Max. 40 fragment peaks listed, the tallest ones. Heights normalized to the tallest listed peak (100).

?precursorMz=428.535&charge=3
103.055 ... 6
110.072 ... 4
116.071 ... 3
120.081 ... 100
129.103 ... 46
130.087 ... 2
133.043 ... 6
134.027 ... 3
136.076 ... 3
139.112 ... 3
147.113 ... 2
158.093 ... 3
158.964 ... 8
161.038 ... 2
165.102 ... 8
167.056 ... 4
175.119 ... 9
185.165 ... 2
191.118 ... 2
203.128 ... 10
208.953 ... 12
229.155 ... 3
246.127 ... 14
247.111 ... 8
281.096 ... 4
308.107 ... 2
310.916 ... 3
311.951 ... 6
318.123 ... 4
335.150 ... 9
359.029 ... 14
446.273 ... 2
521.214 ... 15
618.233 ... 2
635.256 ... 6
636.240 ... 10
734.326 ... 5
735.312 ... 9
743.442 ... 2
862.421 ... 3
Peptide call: FC(cam)IKVN(deam)GEC(cam)R
Est. probability: 65%
Not ruled out: anything else, 35%
Fragment ions:
103.055 ... 6 <unassigned>
110.072 ... 4 <unassigned>
116.071 ... 3 <unassigned>
120.081 ... 100 <Imm-F>
129.103 ... 46 <unassigned>
130.087 ... 2 <unassigned>
133.043 ... 6 <Imm-C(cam)>
134.027 ... 3 <unassigned>
136.076 ... 3 <unassigned>
139.112 ... 3 <unassigned>
147.113 ... 2 <unassigned>
158.093 ... 3 <y1-NH3>
158.964 ... 8 <unassigned>
161.038 ... 2 <unassigned>
165.102 ... 8 <unassigned>
167.056 ... 4 <unassigned>
175.119 ... 9 <y1>
185.165 ... 2 <unassigned>
191.118 ... 2 <unassigned>
203.128 ... 10 <unassigned>
208.953 ... 12 <unassigned>
229.155 ... 3 <unassigned>
246.127 ... 14 <unassigned>
247.111 ... 8 <unassigned>
281.096 ... 4 <unassigned>
308.107 ... 2 <b2>
310.916 ... 3 <unassigned>
311.951 ... 6 <unassigned>
318.123 ... 4 <y2-NH3>
335.150 ... 9 <y2>
359.029 ... 14 <unassigned>
446.273 ... 2 <unassigned>
521.214 ... 15 <y4>
618.233 ... 2 <y5-H2O>
635.256 ... 6 <unassigned>
636.240 ... 10 <y5>
734.326 ... 5 <unassigned>
735.312 ... 9 <y6>
743.442 ... 2 <unassigned>
862.421 ... 3 <unassigned>

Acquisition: The sample originates from Rattus norvegicus. enzyme=trypsin.